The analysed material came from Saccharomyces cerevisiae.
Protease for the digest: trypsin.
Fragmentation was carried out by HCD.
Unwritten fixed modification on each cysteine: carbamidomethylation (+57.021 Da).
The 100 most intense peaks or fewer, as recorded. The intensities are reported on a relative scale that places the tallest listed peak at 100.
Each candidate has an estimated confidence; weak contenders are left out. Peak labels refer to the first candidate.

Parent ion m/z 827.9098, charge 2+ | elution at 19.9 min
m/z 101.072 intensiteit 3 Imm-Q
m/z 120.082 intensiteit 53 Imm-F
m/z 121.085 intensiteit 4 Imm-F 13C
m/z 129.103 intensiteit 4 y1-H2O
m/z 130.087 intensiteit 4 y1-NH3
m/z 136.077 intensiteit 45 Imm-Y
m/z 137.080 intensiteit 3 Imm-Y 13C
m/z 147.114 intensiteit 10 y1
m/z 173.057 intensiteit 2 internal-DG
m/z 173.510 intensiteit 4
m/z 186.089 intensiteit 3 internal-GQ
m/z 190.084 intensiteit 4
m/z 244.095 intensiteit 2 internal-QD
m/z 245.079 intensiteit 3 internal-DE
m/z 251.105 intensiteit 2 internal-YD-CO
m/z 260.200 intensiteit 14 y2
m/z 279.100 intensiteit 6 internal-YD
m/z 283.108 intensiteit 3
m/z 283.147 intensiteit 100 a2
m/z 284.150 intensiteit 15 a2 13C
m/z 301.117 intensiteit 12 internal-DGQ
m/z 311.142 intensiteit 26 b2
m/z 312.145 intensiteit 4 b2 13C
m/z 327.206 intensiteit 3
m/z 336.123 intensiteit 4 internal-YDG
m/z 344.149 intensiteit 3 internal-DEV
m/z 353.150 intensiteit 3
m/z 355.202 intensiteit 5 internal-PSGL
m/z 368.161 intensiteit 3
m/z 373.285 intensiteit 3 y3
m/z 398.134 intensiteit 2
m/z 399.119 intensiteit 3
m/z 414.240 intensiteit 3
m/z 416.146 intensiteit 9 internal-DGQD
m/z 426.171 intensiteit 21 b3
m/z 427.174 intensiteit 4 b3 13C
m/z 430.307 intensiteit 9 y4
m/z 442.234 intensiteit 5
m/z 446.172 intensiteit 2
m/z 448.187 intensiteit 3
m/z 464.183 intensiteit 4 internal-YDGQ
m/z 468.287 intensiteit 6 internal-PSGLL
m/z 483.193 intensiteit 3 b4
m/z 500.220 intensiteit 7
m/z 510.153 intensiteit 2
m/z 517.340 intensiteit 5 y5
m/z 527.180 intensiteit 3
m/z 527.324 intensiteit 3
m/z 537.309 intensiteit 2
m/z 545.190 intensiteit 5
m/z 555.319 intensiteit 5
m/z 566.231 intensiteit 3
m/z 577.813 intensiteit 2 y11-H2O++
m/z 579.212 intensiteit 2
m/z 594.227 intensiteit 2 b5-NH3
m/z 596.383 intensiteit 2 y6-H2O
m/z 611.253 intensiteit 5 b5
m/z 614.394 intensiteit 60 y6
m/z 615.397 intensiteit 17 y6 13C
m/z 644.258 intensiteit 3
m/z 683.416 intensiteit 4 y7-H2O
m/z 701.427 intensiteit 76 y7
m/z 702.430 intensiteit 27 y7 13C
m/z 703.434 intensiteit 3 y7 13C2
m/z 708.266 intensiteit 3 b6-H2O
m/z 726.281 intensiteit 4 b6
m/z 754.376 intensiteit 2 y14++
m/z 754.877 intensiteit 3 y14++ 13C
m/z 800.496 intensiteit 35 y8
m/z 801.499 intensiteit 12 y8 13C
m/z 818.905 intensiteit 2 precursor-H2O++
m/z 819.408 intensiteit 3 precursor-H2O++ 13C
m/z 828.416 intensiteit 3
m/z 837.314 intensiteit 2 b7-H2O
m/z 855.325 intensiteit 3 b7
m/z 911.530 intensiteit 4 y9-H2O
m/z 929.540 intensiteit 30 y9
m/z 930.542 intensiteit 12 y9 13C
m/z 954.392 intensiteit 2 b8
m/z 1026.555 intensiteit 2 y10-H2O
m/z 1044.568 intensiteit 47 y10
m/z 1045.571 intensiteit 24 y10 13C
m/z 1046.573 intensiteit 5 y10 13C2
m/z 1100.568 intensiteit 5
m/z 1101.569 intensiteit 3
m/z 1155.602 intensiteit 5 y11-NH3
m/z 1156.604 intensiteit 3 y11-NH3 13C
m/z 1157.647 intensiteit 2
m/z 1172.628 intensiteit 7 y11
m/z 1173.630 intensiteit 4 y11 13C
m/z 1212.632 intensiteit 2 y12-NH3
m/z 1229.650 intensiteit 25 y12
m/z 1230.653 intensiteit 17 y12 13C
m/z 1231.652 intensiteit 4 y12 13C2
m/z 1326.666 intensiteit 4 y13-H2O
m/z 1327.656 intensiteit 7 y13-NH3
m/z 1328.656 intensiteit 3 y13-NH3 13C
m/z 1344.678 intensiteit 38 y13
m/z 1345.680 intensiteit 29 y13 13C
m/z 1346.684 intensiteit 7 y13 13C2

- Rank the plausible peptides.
  1. FYDGQDEVSPSGLLK [99%]

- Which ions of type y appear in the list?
  y1, y2, y3, y4, y5, y6, y7, y8, y9, y10, y11, y12, y13 and y14.

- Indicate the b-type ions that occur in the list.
  b2, b3, b4, b5, b6, b7 and b8.